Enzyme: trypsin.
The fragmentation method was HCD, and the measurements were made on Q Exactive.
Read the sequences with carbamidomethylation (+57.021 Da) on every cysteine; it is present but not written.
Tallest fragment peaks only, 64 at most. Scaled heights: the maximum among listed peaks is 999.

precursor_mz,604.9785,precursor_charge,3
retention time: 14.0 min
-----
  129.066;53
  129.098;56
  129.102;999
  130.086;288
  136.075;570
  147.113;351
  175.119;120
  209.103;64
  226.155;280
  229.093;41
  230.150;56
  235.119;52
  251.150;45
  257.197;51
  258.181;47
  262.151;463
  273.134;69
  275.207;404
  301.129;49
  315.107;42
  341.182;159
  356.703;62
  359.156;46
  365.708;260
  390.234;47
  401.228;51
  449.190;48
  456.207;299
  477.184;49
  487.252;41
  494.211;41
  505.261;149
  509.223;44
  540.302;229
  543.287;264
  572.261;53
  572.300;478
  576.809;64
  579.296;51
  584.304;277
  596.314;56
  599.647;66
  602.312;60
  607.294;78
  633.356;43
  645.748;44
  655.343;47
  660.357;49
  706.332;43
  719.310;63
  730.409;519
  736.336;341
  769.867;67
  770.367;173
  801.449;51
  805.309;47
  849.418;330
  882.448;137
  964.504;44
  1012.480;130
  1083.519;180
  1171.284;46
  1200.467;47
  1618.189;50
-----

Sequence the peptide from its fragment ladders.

At charge 3+, a precursor m/z of 604.9785 gives a neutral mass of 1811.914 Da.

y series, reading in from the C-terminus, initial value water plus a proton (19.018):
y1 147.113: +128.095 = K
y2 275.207: +128.094 = K
y3 390.234: +115.027 = D
y4 505.261: +115.027 = D
y5 633.356: +128.095 = K
y6 730.409: +97.053 = P
y7 801.449: +71.040 = A
y8 964.504: +163.055 = Y
Remaining mass between the last y ion and MH+: 848.42 = residues not identified by this step

Series: b; read from: N-terminus; start: a proton (1.007):
b? 129.066: +128.059 = maybe Q, or A + G; order not shown
b? 494.211: +365.145 = residues not identified by this step
b? 607.294: +113.083 = L/I
b? 736.336: +129.042 = E
b? 849.418: +113.082 = L/I
b? 1012.480: +163.062 = Y
b? 1083.519: +71.039 = A

That gives [gap 128.059][gap 365.145]LELYAPKDDKK; these steps do not settle the rest. Each L may be isoleucine.

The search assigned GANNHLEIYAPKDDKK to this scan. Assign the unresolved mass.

128.059: GA, 128.059 by calculation
365.145: NNH, 365.145 by calculation
Total: 1811.917 Da calculated, 1811.914 Da from the precursor.

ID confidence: 0.99
Assignments: 147.11 = y1 | 275.21 = y2 | 390.23 = y3 | 505.26 = y4 | 633.36 = y5 | 730.41 = y6 | 365.71 = y6^2 | 801.45 = y7 | 401.23 = y7^2 | 964.50 = y8 | 660.36 = y11^2 | 129.07 = b2 | 494.21 = b5 | 607.29 = b6 | 736.34 = b7 | 849.42 = b8 | 1012.48 = b9 | 1083.52 = b10 | 769.87 = b14^2 | 129.10 = y1-18 | 130.09 = y1-17 | 257.20 = y2-18 | 258.18 = y2-17 | 487.25 = y4-18 | 356.70 = y6-18^2 | 477.18 = b5-17 | 719.31 = b7-17 | 579.30 = a6 | 226.16 = internal PK | 229.09 = internal NN | 251.15 = internal HL | 341.18 = internal PKD | 359.16 = internal KDD | 456.21 = internal PKDD | 584.30 = internal PKDDK | 136.08 = imm(Y)